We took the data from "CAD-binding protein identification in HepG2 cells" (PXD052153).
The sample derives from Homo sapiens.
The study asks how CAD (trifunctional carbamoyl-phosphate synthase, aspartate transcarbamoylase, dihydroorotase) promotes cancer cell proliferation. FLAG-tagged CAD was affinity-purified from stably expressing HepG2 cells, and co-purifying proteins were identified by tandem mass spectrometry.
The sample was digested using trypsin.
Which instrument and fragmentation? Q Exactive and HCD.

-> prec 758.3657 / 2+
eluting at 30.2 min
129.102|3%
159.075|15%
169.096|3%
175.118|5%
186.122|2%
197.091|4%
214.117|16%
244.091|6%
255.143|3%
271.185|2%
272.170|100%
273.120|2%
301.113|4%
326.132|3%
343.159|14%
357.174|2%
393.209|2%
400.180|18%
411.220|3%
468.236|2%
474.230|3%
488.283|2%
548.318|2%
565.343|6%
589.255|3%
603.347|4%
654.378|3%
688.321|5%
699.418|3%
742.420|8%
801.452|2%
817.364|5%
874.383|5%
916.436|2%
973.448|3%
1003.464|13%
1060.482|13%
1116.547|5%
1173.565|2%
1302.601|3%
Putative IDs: {"VNEISVE(+57.02)VDSDPR": "40%", "VNE(+57.02)ISVEVDSDPR": "35%"}
Localization is not certain.
Fragment annotation for the first candidate:
129.102|3% [unassigned]
159.075|15% [unassigned]
169.096|3% [unassigned]
175.118|5% [y1]
186.122|2% [a2]
197.091|4% [b2-NH3]
214.117|16% [b2]
244.091|6% [int. NE]
255.143|3% [y2-NH3]
271.185|2% [unassigned]
272.170|100% [y2]
273.120|2% [unassigned]
301.113|4% [unassigned]
326.132|3% [b3-NH3]
343.159|14% [b3]
357.174|2% [int. NEI]
393.209|2% [unassigned]
400.180|18% [unassigned]
411.220|3% [unassigned]
468.236|2% [unassigned]
474.230|3% [y4]
488.283|2% [unassigned]
548.318|2% [unassigned]
565.343|6% [unassigned]
589.255|3% [y5]
603.347|4% [unassigned]
654.378|3% [unassigned]
688.321|5% [y6]
699.418|3% [unassigned]
742.420|8% [unassigned]
801.452|2% [unassigned]
817.364|5% [unassigned]
874.383|5% [y7]
916.436|2% [unassigned]
973.448|3% [y8]
1003.464|13% [unassigned]
1060.482|13% [y9]
1116.547|5% [unassigned]
1173.565|2% [y10]
1302.601|3% [y11]